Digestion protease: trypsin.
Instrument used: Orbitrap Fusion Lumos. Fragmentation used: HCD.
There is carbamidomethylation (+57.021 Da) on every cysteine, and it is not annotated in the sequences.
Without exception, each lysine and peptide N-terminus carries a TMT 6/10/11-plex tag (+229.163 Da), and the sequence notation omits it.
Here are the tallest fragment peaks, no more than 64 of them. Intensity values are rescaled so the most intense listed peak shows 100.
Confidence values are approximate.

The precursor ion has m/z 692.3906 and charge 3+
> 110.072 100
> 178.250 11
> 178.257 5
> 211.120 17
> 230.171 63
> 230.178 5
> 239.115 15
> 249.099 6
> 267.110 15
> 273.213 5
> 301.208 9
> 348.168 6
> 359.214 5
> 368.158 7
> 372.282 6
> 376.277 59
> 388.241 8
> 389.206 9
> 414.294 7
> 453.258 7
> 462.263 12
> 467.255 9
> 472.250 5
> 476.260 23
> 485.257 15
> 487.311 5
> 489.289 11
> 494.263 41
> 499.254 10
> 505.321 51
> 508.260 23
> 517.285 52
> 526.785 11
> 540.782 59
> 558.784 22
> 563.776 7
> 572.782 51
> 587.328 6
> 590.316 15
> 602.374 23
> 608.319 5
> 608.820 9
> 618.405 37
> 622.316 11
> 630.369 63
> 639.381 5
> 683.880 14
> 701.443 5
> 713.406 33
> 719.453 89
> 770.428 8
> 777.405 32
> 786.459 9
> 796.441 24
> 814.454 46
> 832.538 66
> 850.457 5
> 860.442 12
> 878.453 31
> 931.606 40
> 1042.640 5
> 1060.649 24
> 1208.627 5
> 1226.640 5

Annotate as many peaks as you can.
110.072: imm H
211.120: internal TH-CO
230.171: cleaved tag
239.115: internal TH
249.099: internal HE-H2O
267.110: internal HE
273.213: a1
301.208: b1
368.158: internal THE
376.277: y1
388.241: b2
487.311: y2-H2O
489.289: a3
499.254: b7-H2O^2
505.321: y2
508.260: b7^2
517.285: b3
563.776: b8-H2O^2
572.782: b8^2
602.374: a4
618.405: y3
622.316: b9^2
630.369: b4
701.443: y4-H2O
713.406: b5-CH4SO
719.453: y4
777.405: b5
814.454: b6-CH4SO
832.538: y5
850.457: a6
860.442: b6-H2O
878.453: b6
931.606: y6
1042.640: y7-H2O
1060.649: y7

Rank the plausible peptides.
ASEIM[Oxidation]THEVITLEK
Conf.: confident
Next best: none

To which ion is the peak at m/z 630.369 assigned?
m/z 630.369 is b4: the first 4 residues (ASEI), charge 1+.